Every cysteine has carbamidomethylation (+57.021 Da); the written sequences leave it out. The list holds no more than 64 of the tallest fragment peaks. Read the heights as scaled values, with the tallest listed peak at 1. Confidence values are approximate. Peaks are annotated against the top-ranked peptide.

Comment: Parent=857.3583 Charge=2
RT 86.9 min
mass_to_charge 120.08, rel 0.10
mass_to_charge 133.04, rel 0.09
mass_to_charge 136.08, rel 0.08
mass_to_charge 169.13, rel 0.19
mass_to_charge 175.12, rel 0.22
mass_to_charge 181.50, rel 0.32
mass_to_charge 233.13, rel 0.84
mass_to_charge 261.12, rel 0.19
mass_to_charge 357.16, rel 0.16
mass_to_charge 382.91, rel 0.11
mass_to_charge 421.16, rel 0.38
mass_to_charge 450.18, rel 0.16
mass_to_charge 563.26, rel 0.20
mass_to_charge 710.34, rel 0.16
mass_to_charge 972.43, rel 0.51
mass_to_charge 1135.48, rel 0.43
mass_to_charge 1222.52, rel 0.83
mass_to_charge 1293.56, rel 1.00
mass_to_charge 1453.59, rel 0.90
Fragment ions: y1 +R (175.12) | y3 +CD (450.18) | y4 +L (563.26) | y5 +F (710.34) | y7 +DF (972.43) | y8 +Y (1135.48) | y9 +S (1222.52) | y10 +A (1293.56) | y11 +C (1453.59) | b2 +M(+15.99)L (261.12) | b3 +C (421.16) | b3-CH4SO (357.16) | a2 (233.13) | imm F (120.08) | imm C(cam) (133.04) | imm Y (136.08)
Rank 1: M(+15.99)LCASYDFFLCDR (0.99)
Elemental formula: C74H108N18O23S3
Calculated mass: 1712.6997 Da
Error: +1.4 ppm
Share of listed intensity explained: 91%
Taxon: Toxoplasma gondii
Neutral mass: 1712.702 Da

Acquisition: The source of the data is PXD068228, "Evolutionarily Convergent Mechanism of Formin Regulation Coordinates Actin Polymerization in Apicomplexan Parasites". The sample was prepared from Toxoplasma gondii ME49. Experimental condition: strain: ME49; extract: in-gel tryptic digest. Protease for the digest: trypsin. The mass spectrometer used for acquisition was Orbitrap Eclipse.